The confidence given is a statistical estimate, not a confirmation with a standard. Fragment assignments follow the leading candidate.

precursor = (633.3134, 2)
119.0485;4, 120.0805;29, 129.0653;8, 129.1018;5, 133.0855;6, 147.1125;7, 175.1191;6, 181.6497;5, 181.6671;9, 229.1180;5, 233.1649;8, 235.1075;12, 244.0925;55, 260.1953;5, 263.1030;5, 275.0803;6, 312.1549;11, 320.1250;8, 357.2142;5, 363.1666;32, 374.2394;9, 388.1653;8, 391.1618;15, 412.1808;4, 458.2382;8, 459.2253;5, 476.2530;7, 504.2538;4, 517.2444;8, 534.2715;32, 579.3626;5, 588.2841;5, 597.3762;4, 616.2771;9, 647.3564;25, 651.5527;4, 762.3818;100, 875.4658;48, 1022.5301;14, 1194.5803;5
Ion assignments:
147.11  y1+
260.20  y2+
374.24  y3+
534.27  y4+
647.36  y5+
762.38  y6+
875.47  y7+
1022.53  y8+
1194.58  y10+
129.07  b2+
244.09  b3+
391.16  b4+
504.25  b5+
129.10  y1-H2O+
357.21  y3-NH3+
517.24  y4-NH3+
363.17  a4+
476.25  a5+
229.12  int. ID
235.11  int. DF-CO
263.10  int. DF
275.08  int. C(cam)N
320.13  int. GDF
388.17  int. IC(cam)N
120.08  F immonium
Call: AGDFIDIC(cam)NLK, 99%
Modified residues: carbamidomethylation on C8
Elemental formula: C55H88N14O18S
Calculated mass: 1264.6122 Da
Mass error: +0.1 ppm
Backbone bonds with an ion: 10 of 10
Source protein: 2'-acyl-2-O-sulfo-trehalose (hydroxy)phthioceranyltransferase PapA1 (papA1, P9WIK9)
Location: 491-501
Organism: Mycobacterium tuberculosis
Precursor neutral mass: 1264.612 Da
Order not fixed by the main ion series: none

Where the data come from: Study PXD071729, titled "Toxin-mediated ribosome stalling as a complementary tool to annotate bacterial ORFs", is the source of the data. Species of origin: Mycobacterium tuberculosis H37Rv. The protease used was trypsin. The measurements were made on Orbitrap Eclipse.